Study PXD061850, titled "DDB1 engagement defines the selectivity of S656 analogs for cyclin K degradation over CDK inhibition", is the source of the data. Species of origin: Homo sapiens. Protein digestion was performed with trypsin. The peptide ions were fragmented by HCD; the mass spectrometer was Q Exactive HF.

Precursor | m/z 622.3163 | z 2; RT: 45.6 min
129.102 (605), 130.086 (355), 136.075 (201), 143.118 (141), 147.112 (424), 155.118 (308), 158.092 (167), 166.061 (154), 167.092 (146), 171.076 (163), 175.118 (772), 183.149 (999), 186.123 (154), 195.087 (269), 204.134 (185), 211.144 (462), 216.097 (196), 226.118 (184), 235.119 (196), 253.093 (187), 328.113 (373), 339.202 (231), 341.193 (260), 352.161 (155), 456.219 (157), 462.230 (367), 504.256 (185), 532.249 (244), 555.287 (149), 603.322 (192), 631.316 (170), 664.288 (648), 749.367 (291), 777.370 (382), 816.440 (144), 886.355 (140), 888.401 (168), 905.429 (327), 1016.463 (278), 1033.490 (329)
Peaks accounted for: y1 175.12 | y4 462.23 | y6 664.29 | y7 777.37 | y8 905.43 | y9 1033.49 | b2 211.14 | b3 339.20 | y1-NH3 158.09 | y8-NH3 888.40 | y9-NH3 1016.46 | a2 183.15
Peptide matches: {"(+26)-LAQQISDEASR": "likely"}